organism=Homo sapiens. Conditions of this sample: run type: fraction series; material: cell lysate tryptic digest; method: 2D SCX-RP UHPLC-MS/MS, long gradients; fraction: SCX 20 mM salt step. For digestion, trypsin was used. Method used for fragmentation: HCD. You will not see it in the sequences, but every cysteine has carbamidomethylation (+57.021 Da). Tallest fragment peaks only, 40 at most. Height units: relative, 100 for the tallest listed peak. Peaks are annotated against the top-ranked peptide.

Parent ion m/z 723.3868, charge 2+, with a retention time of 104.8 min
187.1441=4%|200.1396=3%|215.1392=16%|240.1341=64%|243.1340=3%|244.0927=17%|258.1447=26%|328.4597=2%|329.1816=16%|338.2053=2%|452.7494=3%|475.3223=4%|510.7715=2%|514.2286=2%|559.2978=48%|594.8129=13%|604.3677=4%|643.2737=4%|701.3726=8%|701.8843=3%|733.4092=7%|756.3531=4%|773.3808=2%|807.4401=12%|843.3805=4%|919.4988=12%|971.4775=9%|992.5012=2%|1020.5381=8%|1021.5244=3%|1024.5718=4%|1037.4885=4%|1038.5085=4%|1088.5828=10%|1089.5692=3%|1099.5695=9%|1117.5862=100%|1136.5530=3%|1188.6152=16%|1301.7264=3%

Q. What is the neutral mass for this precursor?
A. Take the m/z, subtract 1.00728, multiply what remains by 2, and you get 1444.759 Da.

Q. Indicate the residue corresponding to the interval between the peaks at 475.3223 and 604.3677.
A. The gap amounts to 129.0454; the matching residue is glutamate (E) at residue mass 129.0426.

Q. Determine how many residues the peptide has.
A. 12 residues in total.

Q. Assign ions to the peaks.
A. 215.14 int EL-CO | 240.13 b2-H2O | 243.13 int EL | 258.14 b2 | 329.18 b3 | 475.32 y4 | 510.77 y8^2+ | 514.23 int PTWE | 559.30 y9^2+ | 594.81 y10^2+ | 604.37 y5 | 643.27 int PTWEE | 733.41 y6 | 756.35 int PTWEEL | 919.50 y7 | 1020.54 y8 | 1099.57 y9-H2O | 1117.59 y9 | 1188.62 y10 | 1301.73 y11

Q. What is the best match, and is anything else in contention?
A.
#1 (carb)-TLAPTWEELSKK [almost certain, 99%]

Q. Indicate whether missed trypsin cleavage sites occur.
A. 1: after K11.

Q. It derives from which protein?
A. Thioredoxin domain-containing protein 5 (TXNDC5, Q8NBS9), residues 355 to 366.

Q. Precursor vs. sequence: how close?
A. The calculated value is m/z 723.3854, and the resulting error is +2.0 ppm.

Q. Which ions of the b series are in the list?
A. b2 and b3.